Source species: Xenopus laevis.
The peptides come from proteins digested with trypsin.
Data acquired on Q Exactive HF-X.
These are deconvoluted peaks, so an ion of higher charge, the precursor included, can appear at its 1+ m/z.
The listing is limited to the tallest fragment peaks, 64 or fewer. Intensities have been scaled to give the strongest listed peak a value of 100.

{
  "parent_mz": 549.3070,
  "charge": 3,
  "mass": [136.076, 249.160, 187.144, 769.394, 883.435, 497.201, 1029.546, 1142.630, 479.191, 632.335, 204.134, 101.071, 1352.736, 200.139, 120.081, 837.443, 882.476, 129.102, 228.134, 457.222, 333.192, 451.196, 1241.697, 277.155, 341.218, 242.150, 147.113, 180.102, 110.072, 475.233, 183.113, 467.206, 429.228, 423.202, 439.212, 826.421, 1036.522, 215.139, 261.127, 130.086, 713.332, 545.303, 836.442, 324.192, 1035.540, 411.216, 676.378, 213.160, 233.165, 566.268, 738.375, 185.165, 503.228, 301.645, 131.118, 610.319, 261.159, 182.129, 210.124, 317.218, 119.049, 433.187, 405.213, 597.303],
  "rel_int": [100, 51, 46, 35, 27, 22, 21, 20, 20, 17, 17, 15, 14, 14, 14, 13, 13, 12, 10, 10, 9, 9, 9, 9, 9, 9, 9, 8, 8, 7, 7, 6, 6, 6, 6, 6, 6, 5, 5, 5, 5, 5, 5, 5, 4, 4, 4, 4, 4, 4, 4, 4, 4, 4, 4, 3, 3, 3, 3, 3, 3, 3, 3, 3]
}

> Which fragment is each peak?
- y1 +K, 147.113
- y2 +G, 204.134
- y3 +I, 317.218
- y5 +NN, 545.303
- y6 +S, 632.335
- y7 +H, 769.394
- y8 +L, 882.476
- y9 +F, 1029.546
- y10 +L, 1142.630
- y11 +V, 1241.697
- b2 +YL, 277.155
- b3 +Q, 405.213
- y1-H2O, 129.102
- y1-NH3, 130.086
- y12-NH3, 1352.736
- y12-H2O 2+, 676.378
- a2, 249.160
- internal VL-CO, 185.165
- internal QV-CO, 200.139
- internal VL, 213.160
- internal QV, 228.134
- internal LF-CO, 233.165
- internal LQ, 242.150
- internal LF, 261.159
- internal LQV, 341.218
- immonium Q, 101.071
- immonium H, 110.072
- immonium F, 120.081
- immonium Y, 136.076

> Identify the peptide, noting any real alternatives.
YLQVLFLHSNNIGK
ID confidence: almost certain, 99%
Close rivals: nothing close

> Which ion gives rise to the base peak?
The ion observed at m/z 136.076 is immonium Y. It represents the immonium ion of tyrosine.

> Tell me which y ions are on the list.
y1, y2, y3, y5, y6, y7, y8, y9, y10 and y11.